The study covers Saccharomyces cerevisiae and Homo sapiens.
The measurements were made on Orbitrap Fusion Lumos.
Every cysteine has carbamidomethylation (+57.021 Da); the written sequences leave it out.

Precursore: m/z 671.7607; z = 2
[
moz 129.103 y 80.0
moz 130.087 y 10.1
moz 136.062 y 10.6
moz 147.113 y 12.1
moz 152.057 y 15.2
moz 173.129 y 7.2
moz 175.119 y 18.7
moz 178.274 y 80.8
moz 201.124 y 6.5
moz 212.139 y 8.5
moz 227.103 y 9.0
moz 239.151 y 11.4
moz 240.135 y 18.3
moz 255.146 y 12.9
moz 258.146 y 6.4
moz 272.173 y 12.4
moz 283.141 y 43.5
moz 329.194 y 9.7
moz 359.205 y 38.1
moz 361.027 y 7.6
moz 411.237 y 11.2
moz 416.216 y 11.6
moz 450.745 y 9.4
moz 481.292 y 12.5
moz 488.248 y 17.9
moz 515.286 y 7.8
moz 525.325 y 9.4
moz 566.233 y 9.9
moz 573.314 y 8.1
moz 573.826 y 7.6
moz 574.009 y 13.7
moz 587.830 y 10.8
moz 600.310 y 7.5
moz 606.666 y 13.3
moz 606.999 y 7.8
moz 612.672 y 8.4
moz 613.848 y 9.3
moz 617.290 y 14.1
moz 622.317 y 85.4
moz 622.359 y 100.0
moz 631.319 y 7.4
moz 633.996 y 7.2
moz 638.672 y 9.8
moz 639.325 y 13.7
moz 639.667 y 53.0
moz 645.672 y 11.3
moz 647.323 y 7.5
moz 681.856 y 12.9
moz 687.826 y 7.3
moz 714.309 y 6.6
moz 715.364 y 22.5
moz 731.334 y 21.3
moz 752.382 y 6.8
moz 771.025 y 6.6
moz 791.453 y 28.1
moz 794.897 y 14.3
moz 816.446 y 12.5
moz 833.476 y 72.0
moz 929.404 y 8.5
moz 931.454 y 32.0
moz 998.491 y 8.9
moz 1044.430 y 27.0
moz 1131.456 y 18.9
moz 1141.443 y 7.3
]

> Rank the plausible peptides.
LSDS(ph)ENEEPSR
P(correct): 0.98

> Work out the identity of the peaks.
a2 173.129, y1 175.119, b2 201.124, y3 359.205, y4 488.248, y10-H3PO4++ 566.233, y5 617.290, y6-NH3 714.309, y6 731.334, y8-H3PO4 929.404, y9-H3PO4 1044.430, y10-H3PO4 1131.456

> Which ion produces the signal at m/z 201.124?
m/z 201.124 is assigned as b2, that is, the first 2 residues (LS), charge 1+.